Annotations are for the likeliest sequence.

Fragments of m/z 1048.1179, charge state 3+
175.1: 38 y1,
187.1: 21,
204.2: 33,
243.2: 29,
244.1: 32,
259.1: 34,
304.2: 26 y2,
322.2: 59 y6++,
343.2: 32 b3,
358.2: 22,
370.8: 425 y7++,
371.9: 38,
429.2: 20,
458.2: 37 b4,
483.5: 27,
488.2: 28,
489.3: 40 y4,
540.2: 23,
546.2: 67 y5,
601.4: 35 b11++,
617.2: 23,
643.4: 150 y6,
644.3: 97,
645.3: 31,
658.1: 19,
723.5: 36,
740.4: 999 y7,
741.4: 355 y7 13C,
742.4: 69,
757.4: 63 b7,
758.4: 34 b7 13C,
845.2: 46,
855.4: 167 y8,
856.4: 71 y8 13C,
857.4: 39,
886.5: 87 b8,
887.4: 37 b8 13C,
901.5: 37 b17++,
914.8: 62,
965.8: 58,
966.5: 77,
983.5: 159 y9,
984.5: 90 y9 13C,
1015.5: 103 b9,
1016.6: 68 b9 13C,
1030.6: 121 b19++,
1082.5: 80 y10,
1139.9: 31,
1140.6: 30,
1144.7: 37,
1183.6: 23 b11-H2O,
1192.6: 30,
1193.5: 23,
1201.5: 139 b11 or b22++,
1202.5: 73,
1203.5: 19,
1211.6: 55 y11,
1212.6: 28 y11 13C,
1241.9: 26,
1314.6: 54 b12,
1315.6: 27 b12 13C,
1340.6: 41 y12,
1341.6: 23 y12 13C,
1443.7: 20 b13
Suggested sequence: GREDGELEEGELEDDGAEEVQDPPGGQER at M+1 (90%)
Modifications: none | Elemental formula: C125H193N37O58 | Monoisotopic mass: 3140.3290 Da | From protein: Zinc finger CCCH-type containing 4 (Zc3h4, Q6ISX3) | Protein positions: 4-32

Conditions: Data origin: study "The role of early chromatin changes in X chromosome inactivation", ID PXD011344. Sample source (organism): Mus musculus. Recorded for this sample: strain: TX1072 female embryonic stem cell line or derived clone; material: embryonic stem cell nuclear extract; extract: anti-FLAG immunoprecipitation, on-bead digest. Digestion was done with trypsin. Spectra were recorded on Orbitrap Fusion using HCD fragmentation. Low-resolution MS/MS; allow 0.5 m/z on fragment masses.